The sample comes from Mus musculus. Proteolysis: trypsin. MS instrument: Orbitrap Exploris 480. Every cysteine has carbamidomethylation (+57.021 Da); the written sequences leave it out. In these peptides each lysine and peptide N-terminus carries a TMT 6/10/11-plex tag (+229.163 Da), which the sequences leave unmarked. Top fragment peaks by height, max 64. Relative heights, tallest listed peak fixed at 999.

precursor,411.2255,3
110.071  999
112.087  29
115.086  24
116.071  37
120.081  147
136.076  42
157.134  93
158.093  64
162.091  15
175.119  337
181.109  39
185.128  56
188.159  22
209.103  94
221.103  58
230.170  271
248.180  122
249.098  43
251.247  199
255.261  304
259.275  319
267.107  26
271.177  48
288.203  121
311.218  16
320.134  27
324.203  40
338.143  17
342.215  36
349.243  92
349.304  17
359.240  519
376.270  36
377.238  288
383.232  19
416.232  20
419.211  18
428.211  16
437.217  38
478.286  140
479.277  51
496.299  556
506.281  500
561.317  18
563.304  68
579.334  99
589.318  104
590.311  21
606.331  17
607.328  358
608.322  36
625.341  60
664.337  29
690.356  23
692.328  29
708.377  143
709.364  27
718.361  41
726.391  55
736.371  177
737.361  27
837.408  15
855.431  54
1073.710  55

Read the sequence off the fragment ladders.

Precursor (3+) at m/z 411.2255: neutral mass 1230.655 Da.

y ladder, read from the C-terminal end, beginning with water plus a proton (19.018):
y1 175.119: +156.101 = R
y2 288.203: +113.084 = L/I
y3 359.240: +71.037 = A
y4 496.299: +137.059 = H
y5 625.341: +129.042 = E
y6 726.391: +101.050 = T
y7 855.431: +129.040 = E
From the end of the y ladder to the whole peptide (MH+): 376.23 = F with the terminal +229.16

b ions, from the N-terminus, starting at a proton (1.007):
b1 377.238: +376.231 = F with the terminal +229.16
b2 506.281: +129.043 = E
b3 607.328: +101.047 = T
b4 736.371: +129.043 = E

The matching peptide is FETEHALR; 1230.656 Da is its calculated mass. The mass differences alone cannot distinguish L from I.

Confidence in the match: 99%
Matched peaks: 175.119 is y1, 288.203 is y2, 359.240 is y3, 496.299 is y4, 625.341 is y5, 726.391 is y6, 855.431 is y7, 377.238 is b1, 506.281 is b2, 607.328 is b3, 736.371 is b4, 437.217 is b5++, 158.093 is y1-NH3, 271.177 is y2-NH3, 342.215 is y3-NH3, 479.277 is y4-NH3, 708.377 is y6-H2O, 709.364 is y6-NH3, 419.211 is y7-H2O++, 589.318 is b3-H2O, 718.361 is b4-H2O, 349.243 is a1, 478.286 is a2, 579.334 is a3, 157.134 is int(AL-CO), 181.109 is int(HA-CO), 185.128 is int(AL), 209.103 is int(HA), 249.098 is int(EH-H2O), 267.107 is int(EH), 320.134 is int(EHA-H2O), 338.143 is int(EHA), 110.071 is imm(H), 112.087 is imm(R-NH3), 120.081 is imm(F), 230.170 is cleaved tag